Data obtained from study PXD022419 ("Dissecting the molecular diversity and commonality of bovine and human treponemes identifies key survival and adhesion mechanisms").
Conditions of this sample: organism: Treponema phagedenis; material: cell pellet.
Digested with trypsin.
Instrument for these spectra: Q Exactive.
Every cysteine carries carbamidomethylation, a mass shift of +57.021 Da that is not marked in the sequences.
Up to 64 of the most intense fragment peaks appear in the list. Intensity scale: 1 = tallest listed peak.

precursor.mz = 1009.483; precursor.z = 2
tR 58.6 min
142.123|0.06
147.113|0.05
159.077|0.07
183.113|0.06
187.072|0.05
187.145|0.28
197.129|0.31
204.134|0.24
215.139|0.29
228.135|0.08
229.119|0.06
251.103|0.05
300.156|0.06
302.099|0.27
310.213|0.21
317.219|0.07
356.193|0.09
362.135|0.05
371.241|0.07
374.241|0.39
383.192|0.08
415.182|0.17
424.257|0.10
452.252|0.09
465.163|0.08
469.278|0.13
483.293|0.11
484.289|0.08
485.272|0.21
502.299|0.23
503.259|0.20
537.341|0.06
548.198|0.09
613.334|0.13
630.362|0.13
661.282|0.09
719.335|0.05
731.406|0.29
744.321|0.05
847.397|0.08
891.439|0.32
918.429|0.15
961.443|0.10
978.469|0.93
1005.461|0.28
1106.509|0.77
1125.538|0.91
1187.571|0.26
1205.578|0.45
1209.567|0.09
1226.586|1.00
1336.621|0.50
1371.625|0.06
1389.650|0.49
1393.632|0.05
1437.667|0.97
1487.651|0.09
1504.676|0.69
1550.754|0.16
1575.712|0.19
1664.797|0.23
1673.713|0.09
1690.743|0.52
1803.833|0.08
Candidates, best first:
1. LTLN(+0.98)ADYTFSCTQQGLGK [high]
Mods: deamidation on N4
Calculated mass: 2016.9463 Da
Intensity explained: 63%
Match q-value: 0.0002
Residues whose order the peaks leave open: L1-T2
Assigned peaks:
  147.113 y1
  159.077 N(+0.98)A-28 internal
  187.072 N(+0.98)A internal
  187.145 a2
  197.129 b2-18
  204.134 y2
  215.139 b2
  228.135 GLG internal
  229.119 LN(+0.98) internal
  300.156 LN(+0.98)A internal
  302.099 N(+0.98)AD internal
  310.213 b3-18
  317.219 y3
  356.193 QGLG internal
  374.241 y4
  415.182 LN(+0.98)AD internal
  465.163 N(+0.98)ADY internal
  485.272 y5-17
  502.299 y5
  613.334 y6-17
  630.362 y6
  731.406 y7
  891.439 y8
  961.443 y9-17
  978.469 y9
  1125.538 y10
  1209.567 y11-17
  1226.586 y11
  1389.650 y12
  1487.651 y13-17
  1504.676 y13
  1575.712 y14
  1673.713 y15-17
  1690.743 y15
  1803.833 y16